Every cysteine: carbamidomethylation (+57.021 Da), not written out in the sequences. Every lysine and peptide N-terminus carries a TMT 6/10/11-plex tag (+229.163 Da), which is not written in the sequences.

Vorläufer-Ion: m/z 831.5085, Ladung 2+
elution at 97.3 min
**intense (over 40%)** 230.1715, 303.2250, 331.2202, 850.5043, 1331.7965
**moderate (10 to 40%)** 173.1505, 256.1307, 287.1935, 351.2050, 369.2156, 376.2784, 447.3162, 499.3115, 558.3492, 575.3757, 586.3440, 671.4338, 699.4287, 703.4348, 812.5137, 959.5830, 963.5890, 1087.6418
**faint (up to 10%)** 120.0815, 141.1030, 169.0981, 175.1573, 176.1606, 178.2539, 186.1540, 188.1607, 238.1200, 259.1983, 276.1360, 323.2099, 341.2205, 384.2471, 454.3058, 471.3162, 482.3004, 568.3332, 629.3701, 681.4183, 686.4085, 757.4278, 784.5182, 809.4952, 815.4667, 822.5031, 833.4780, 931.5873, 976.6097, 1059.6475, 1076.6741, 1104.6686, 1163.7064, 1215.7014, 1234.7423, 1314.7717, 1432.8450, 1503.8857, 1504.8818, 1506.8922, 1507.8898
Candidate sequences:
1. TPASLIFQQAK | 99%
Formula: C71[13C]8H130N16[15N]2O20
Theoretical neutral mass: 1660.9918 Da
Mass error: +6.4 ppm
Bonds covered: 10 of 10
Protein match: Extracellular ligand-binding receptor (Dhaf_4926, B8G0I4)
Protein positions: 246-256
Organism: Desulfitobacterium hafniense
Order not fixed by the main ion series: none
Assigned peaks: Imm-F = 120.0815, int. PA-CO = 141.1030, int. PA = 169.0981, whole tag = 230.1715, int. PAS-H2O = 238.1200, int. PAS = 256.1307, int. FQ = 276.1360, a1 = 303.2250, b1 = 331.2202, int. PASL = 369.2156, y1 = 376.2784, y2 = 447.3162, a3 = 471.3162, y6++ = 482.3004, b3 = 499.3115, y3-NH3 = 558.3492, b4-H2O = 568.3332, y3 = 575.3757, b4 = 586.3440, int. PASLIF = 629.3701, a5 = 671.4338, b5-H2O = 681.4183, y4-NH3 = 686.4085, b5 = 699.4287, y4 = 703.4348, a6 = 784.5182, b6 = 812.5137, parent-H2O++ = 822.5031, y5-NH3 = 833.4780, y5 = 850.5043, a7 = 931.5873, b7 = 959.5830, y6 = 963.5890, y7-NH3 = 1059.6475, y7 = 1076.6741, b8 = 1087.6418, y8 = 1163.7064, b9 = 1215.7014, y9 = 1234.7423, y10-NH3 = 1314.7717, y10 = 1331.7965

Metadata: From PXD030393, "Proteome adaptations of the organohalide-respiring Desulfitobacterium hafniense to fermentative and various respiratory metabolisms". The sample under study is from Desulfitobacterium hafniense DCB-2. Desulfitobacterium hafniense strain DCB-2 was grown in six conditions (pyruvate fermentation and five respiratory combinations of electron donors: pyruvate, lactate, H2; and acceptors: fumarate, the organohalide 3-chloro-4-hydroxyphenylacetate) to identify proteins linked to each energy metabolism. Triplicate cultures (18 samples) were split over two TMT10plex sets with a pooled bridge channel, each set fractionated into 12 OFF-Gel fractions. Experimental condition: strain: DCB-2; material: cells; extract: OFF-Gel peptide fraction; fraction: 12. Peptides were produced with trypsin as the protease. Tandem mass spectra were obtained on Orbitrap Fusion Lumos by means of HCD fragmentation.